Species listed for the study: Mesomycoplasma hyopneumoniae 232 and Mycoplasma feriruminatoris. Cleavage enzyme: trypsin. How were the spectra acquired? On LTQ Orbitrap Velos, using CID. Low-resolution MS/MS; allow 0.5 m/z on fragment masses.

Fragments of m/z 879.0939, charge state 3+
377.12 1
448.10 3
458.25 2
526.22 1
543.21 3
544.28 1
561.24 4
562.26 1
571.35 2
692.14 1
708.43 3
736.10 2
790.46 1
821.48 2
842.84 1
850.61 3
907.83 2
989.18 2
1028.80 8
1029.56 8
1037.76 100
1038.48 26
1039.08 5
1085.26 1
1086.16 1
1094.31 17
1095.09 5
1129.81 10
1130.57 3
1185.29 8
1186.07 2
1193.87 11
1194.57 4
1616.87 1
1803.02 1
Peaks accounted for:
m/z 377.12: b3+
m/z 448.10: b4+
m/z 458.25: y4+
m/z 543.21: b5-H2O+
m/z 544.28: b5-H2O+ 13C
m/z 561.24: b5+
m/z 562.26: b5+ 13C
m/z 571.35: y5+
m/z 708.43: y6+
m/z 850.61: y15++
m/z 1037.76: y18++
m/z 1094.31: y19++
m/z 1129.81: y20++
m/z 1185.29: y21-NH3++
m/z 1193.87: y21++
m/z 1194.57: y10-H2O+
Proposed sequence: TM[Oxidation]QALPYNTQGNSNNYLHLSVPR at M+1 (confidence 35%); else TM[Oxidation]QALPYNTQGN[Deamidated]SNNYLHLSVPR (confidence 15%); else TM[Oxidation]QALPYNTQGNSN[Deamidated]NYLHLSVPR (confidence 15%); else TM[Oxidation]QALPYNTQGNSNN[Deamidated]YLHLSVPR (confidence 10%); else something else (confidence 25%)